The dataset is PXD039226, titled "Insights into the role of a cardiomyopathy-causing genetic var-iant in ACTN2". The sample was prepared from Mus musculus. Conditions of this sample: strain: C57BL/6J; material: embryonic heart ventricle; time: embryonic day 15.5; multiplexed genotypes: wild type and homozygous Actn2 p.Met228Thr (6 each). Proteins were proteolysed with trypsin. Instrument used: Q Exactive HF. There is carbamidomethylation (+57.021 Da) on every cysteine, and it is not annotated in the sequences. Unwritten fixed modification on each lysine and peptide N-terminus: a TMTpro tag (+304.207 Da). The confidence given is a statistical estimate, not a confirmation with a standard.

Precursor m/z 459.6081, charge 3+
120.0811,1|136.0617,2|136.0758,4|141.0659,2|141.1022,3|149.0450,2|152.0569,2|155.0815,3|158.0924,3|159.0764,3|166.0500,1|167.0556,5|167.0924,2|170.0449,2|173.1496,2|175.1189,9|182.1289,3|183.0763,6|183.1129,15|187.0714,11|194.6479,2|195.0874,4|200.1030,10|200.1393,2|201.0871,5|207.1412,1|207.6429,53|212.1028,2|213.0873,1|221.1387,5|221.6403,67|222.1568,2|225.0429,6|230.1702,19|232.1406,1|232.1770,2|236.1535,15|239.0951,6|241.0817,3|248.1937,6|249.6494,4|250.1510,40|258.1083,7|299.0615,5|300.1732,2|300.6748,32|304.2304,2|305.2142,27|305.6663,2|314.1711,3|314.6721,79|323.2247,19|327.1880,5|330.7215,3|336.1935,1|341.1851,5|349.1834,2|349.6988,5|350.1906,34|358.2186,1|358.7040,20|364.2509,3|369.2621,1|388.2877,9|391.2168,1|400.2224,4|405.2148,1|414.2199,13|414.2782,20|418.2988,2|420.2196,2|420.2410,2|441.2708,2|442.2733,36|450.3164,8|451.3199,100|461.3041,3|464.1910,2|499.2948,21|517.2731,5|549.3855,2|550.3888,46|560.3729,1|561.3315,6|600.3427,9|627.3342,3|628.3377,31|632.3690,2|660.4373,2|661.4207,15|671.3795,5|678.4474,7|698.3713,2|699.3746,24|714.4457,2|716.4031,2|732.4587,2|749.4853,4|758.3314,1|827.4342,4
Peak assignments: 451.3199 [y1], 314.6721 [b3++], 221.6403 [b1++], 550.3888 [y2], 250.1510 [b2++], 442.2733 [b1], 350.1906 [b4++], 628.3377 [b3], 305.2142 [tag ion], 699.3746 [b4], 499.2948 [b2], 414.2782 [a1], 661.4207 [y3-NH3], 414.2199 [b5++], 187.0714 [int GE], 200.1030 [int AQ], 600.3427 [a3], 258.1083 [int GEA], 678.4474 [y3], 183.0763 [int EA-H2O], 671.3795 [a4], 341.1851 [b4-H2O++], 201.0871 [int EA], 827.4342 [b5], 749.4853 [y4], 159.0764 [int GE-CO], 732.4587 [y4-NH3], 660.4373 [y3-H2O], 305.6663 [b3-H2O++], 405.2148 [b5-H2O++]
Putative peptide: HGEAQVK
Confidence: secure
Modified residues: only the fixed ones; Elemental formula: C48[13C]14H103N13[15N]4O17; Calculated monoisotopic mass: 1375.8069 Da; Precursor error: -3.2 ppm; Matched intensity: 64%; From protein: Phosphoglycerate mutase 1 (Pgam1, Q9DBJ1); Residues: 107-113; Taxon: Mus musculus; Observed mass: 1375.802 Da; Order not fixed by the main ion series: none